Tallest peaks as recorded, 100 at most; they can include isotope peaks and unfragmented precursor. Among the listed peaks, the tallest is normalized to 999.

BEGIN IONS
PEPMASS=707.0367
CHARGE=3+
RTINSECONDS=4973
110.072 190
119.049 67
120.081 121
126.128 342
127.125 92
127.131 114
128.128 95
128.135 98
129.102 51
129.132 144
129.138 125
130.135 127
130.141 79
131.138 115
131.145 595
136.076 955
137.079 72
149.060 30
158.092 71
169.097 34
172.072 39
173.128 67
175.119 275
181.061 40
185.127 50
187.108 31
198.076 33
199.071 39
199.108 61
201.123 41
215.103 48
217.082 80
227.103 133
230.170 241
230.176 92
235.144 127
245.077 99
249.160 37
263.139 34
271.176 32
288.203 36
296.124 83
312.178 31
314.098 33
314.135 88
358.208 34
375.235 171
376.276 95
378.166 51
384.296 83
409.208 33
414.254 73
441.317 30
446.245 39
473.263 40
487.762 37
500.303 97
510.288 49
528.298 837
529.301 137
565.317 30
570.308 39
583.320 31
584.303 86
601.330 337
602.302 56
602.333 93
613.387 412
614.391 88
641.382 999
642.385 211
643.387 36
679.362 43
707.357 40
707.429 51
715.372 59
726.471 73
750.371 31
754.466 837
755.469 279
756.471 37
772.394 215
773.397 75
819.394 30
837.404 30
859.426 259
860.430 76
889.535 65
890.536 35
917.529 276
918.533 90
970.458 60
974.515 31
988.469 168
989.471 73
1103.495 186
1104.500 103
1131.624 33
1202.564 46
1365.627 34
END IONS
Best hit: [+229.1629]-PSNILYVDESGNPESIR (confidence 0.99)
PTMs: a TMT 6/10/11-plex tag on the N-terminus
Error: +4.1 ppm
Explained intensity: 88%
Protein: Ribosomal protein S6 kinase alpha-3 (RPS6KA3, P51812)
Location: 542-558
Organism: Homo sapiens
Residues whose order the peaks leave open: P1-S2, P13-E14
Fragment assignments: 175.119 y1, 288.203 y2, 375.235 y3, 601.330 y5, 715.372 y6, 772.394 y7, 859.426 y8, 988.469 y9, 1103.495 y10, 1202.564 y11, 1365.627 y12, 414.254 b2, 528.298 b3, 641.382 b4, 754.466 b5, 917.529 b6, 1131.624 b8, 158.092 y1-NH3, 271.176 y2-NH3, 358.208 y3-NH3, 583.320 y5-H2O, 584.303 y5-NH3, 970.458 y9-H2O, 510.288 b3-H2O, 500.303 a3, 613.387 a4, 726.471 a5, 889.535 a6, 172.072 int(GN), 173.128 int(SI-CO), 187.108 int(VD-CO), 199.071 int(ES-H2O), 199.108 int(PE-CO), 201.123 int(SI), 215.103 int(VD), 217.082 int(ES), 227.103 int(PE), 235.144 int(YV-CO), 245.077 int(DE), 263.139 int(YV), 296.124 int(PES-H2O), 314.135 int(PES), 378.166 int(YVD), 136.076 imm. Y, 230.170 cleaved tag, 126.128 reporter, 127.125 reporter, 127.131 reporter, 128.128 reporter, 128.135 reporter, 129.132 reporter, 129.138 reporter, 130.135 reporter, 130.141 reporter, 131.138 reporter, 131.145 reporter, 137.079 imm. Y M+1, 529.301 b3 M+1, 602.333 y5 M+1, 614.391 a4 M+1, 642.385 b4 M+1, 643.387 b4 M+2, 755.469 b5 M+1, 756.471 b5 M+2, 773.397 y7 M+1, 860.430 y8 M+1, 890.536 a6 M+1, 918.533 b6 M+1, 989.471 y9 M+1, 1104.500 y10 M+1

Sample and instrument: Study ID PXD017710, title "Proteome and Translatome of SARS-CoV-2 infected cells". The sample analysed here came from Homo sapiens. Protein cleavage by trypsin. Instrument used: Q Exactive HF. Fragmentation used: HCD.